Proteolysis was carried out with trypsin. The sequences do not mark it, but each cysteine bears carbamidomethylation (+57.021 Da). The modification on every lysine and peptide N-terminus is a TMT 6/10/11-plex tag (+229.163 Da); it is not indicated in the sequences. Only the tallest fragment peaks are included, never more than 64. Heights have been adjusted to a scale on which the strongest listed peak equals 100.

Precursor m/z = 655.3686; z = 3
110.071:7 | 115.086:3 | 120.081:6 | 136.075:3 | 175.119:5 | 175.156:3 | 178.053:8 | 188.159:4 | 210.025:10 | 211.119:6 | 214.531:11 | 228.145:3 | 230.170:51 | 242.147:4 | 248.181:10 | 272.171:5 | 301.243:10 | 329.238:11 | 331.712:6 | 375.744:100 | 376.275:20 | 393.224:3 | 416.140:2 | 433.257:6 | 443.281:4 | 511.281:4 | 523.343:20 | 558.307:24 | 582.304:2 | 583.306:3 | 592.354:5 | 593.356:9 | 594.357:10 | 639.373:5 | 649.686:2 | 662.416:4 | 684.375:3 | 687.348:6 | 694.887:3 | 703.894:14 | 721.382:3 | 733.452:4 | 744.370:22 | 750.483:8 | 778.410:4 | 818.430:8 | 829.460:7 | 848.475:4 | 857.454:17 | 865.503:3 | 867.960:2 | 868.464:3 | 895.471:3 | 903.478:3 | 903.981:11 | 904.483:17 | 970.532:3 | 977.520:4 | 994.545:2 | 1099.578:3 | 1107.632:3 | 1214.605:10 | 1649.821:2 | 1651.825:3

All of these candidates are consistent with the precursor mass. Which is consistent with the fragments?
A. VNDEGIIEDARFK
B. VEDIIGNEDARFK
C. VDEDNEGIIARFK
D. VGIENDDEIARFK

VNDEGIIEDARFK (A).

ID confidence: 0.99
Identified fragments: imm F 120.081, int(AR) 228.145, intact tag 230.170, a1 301.243, b1 329.238, y3-NH3(2+) 331.712, y4(2+) 375.744, y1 376.275, int(NDEG) 416.140, y5(2+) 433.257, b2 443.281, y2 523.343, b3 558.307, y9(2+) 639.373, prec-NH3(3+) 649.686, y3-NH3 662.416, b4 687.348, y10-H2O(2+) 694.887, y10(2+) 703.894, b11(2+) 721.382, y4-NH3 733.452, b5 744.370, y4 750.483, y12(2+) 818.430, a6 829.460, y5-NH3 848.475, b6 857.454, y5 865.503, b7 970.532, y6-NH3 977.520, y6 994.545, b8 1099.578, y7 1107.632, b9 1214.605